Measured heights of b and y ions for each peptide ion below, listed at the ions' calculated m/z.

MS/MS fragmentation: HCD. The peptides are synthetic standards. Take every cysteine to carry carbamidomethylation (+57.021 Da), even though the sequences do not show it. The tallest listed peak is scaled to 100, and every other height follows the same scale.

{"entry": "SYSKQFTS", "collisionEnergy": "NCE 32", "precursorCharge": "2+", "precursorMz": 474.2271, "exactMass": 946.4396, "mz_values": [106.050,207.098,251.103,338.135,349.179,354.166,421.706,466.230,482.225,594.288,610.320,697.352,741.357,842.404,860.415], "intensity_values": [66.0,41.0,57.0,6.0,18.0,5.0,4.0,10.0,15.0,31.0,19.0,100.0,28.0,7.0,4.0], "annotation": ["y1+","y2+","b2+","b3+","y6++","y3+","b7++","b4+","y4+","b5+","y5+","y6+","b6+","b7+","y7+"]}

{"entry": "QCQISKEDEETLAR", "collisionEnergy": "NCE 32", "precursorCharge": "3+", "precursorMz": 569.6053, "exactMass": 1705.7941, "mz_values": [175.119,180.124,230.648,246.156,289.096,359.240,417.155,437.708,460.288,495.221,530.239,545.772,589.288,617.271,645.830,709.860,718.373,789.875,833.400,874.409,962.443,1090.537,1177.570,1290.654], "intensity_values": [24.0,1.0,2.0,28.0,34.0,33.0,7.0,2.0,81.0,1.0,2.0,34.0,100.0,3.0,44.0,23.0,49.0,20.0,66.0,2.0,66.0,7.0,17.0,3.0], "annotation": ["y1+","y3++","y4++","y2+","b2+","y3+","b3+","b7++","y4+","b8++","b4+","y9++","y10++","b5+","y11++","y12++","y6+","y13++","y7+","b7+","y8+","y9+","y10+","y11+"]}

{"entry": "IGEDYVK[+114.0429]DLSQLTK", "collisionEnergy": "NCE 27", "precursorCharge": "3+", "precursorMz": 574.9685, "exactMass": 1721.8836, "mz_values": [147.113,171.113,248.160,300.155,345.213,361.245,415.182,460.230,489.303,517.743,523.796,573.330,576.335,578.246,654.862,677.314,689.419,712.375,776.896,804.446,805.407,919.452,1034.479,1046.584,1145.652,1362.654], "intensity_values": [7.0,12.0,12.0,4.0,1.0,6.0,7.0,2.0,7.0,4.0,32.0,13.0,41.0,8.0,14.0,10.0,17.0,12.0,21.0,47.0,100.0,2.0,7.0,20.0,6.0,2.0], "annotation": ["y1+","b2+","y2+","b3+","y6++","y3+","b4+","b7++","y4+","b8++","y8++","y9++","y5+","b5+","y10++","b6+","y6+","y11++","y12++","y7+","y13++","b7+","b8+","y8+","y9+","b11+"]}

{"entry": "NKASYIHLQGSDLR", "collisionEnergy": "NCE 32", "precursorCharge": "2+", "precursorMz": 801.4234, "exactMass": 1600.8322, "mz_values": [175.119,243.145,288.203,314.182,401.214,463.246,547.283,564.278,644.836,675.342,677.362,680.354,744.402,788.426,814.421,925.485,927.505,1038.569,1055.563,1201.632,1288.664,1314.644,1359.702], "intensity_values": [9.0,25.0,100.0,21.0,8.0,7.0,19.0,14.0,8.0,24.0,16.0,16.0,9.0,34.0,9.0,87.0,8.0,33.0,8.0,22.0,45.0,22.0,32.0], "annotation": ["y1+","b2+","y2+","b3+","b4+","y8++","y5+","b5+","y11++","y6+","b6+","y12++","y13++","y7+","b7+","y8+","b8+","y9+","b9+","y10+","y11+","b12+","y12+"]}

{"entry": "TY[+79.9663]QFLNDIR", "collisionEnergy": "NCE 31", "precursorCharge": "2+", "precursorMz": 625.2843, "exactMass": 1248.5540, "mz_values": [175.119,288.203,345.085,389.216,403.230,473.143,517.273,620.212,630.357,733.296,777.425,905.484,1148.514], "intensity_values": [17.0,100.0,85.0,2.0,12.0,48.0,40.0,17.0,54.0,3.0,82.0,74.0,12.0], "annotation": ["y1+","y2+","b2+","y6++","y3+","b3+","y4+","b4+","y5+","b5+","y6+","y7+","y8+"]}

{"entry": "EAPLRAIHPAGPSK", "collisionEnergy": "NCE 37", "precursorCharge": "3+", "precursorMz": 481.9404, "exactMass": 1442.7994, "mz_values": [147.113,201.087,234.145,278.658,331.198,347.188,388.219,444.756,459.256,493.283,528.801,556.309,557.312,567.325,573.841,622.367,638.362,649.354,657.886,693.368,751.446,877.489,888.505], "intensity_values": [28.0,8.0,14.0,48.0,38.0,3.0,77.0,20.0,57.0,4.0,5.0,100.0,25.0,10.0,2.0,33.0,21.0,1.0,4.0,3.0,44.0,1.0,41.0], "annotation": ["y1+","b2+","y2+","y6++","y3+","y7++","y4+","b8++","y5+","b9++","b10++","y6+","b11++","b5+","y11++","y12++","b6+","b13++","y13++","y7+","b7+","y9+","b8+"]}

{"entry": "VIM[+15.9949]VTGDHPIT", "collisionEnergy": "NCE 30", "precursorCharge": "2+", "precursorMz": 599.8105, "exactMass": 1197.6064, "mz_values": [120.066,213.160,233.150,330.202,360.195,435.213,459.264,467.261,493.734,540.281,550.276,560.311,582.288,639.310,732.360,740.357,839.426,966.471,986.461,1099.545], "intensity_values": [12.0,65.0,3.0,24.0,100.0,3.0,9.0,12.0,33.0,2.0,24.0,5.0,4.0,32.0,3.0,93.0,84.0,4.0,89.0,4.0], "annotation": ["y1+","b2+","y2+","y3+","b3+","b8++","b4+","y4+","y9++","b10++","y10++","b5+","y5+","y6+","b7+","y7+","y8+","b9+","y9+","y10+"]}

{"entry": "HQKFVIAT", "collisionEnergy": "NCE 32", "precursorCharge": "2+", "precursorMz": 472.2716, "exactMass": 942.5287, "mz_values": [120.066,191.103,266.125,271.148,320.682,377.224,394.220,541.288,640.357,753.441,824.478], "intensity_values": [100.0,49.0,61.0,8.0,26.0,13.0,18.0,15.0,88.0,36.0,10.0], "annotation": ["y1+","y2+","b2+","b4++","b5++","b6++","b3+","b4+","b5+","b6+","b7+"]}

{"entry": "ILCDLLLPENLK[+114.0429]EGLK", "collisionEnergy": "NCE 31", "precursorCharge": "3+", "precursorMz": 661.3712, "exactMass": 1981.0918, "mz_values": [147.113,227.175,260.197,317.218,387.206,446.261,502.233,571.314,615.317,627.856,684.398,688.399,728.401,801.483,841.485,915.526,935.011,1044.568,1141.621,1254.705], "intensity_values": [13.0,28.0,4.0,9.0,7.0,10.0,50.0,80.0,45.0,17.0,3.0,20.0,27.0,8.0,6.0,17.0,3.0,7.0,100.0,15.0], "annotation": ["y1+","b2+","y2+","y3+","b3+","y4+","b4+","y9++","b5+","y10++","y11++","y5+","b6+","y6+","b7+","y7+","y15++","y8+","y9+","y10+"]}

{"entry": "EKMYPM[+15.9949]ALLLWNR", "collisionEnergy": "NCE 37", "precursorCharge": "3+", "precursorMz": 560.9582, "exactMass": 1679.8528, "mz_values": [175.119,258.145,289.162,325.154,389.185,434.191,475.241,552.249,565.313,588.325,649.301,701.409,796.337,814.493,867.374,885.531,980.458], "intensity_values": [33.0,7.0,14.0,4.0,3.0,2.0,67.0,9.0,2.0,81.0,3.0,100.0,6.0,22.0,12.0,19.0,3.0], "annotation": ["y1+","b2+","y2+","b5++","b3+","b7++","y3+","b4+","y9++","y4+","b5+","y5+","b6+","y6+","b7+","y7+","b8+"]}

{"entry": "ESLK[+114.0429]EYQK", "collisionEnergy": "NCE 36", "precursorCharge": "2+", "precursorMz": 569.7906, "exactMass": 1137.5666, "mz_values": [147.113,217.082,275.171,405.211,438.235,461.753,505.269,567.277,572.304,701.346,809.415,922.499,1009.531], "intensity_values": [66.0,18.0,27.0,6.0,64.0,8.0,2.0,100.0,3.0,2.0,73.0,21.0,9.0], "annotation": ["y1+","b2+","y2+","y5++","y3+","y6++","y7++","y4+","b4+","b5+","y5+","y6+","y7+"]}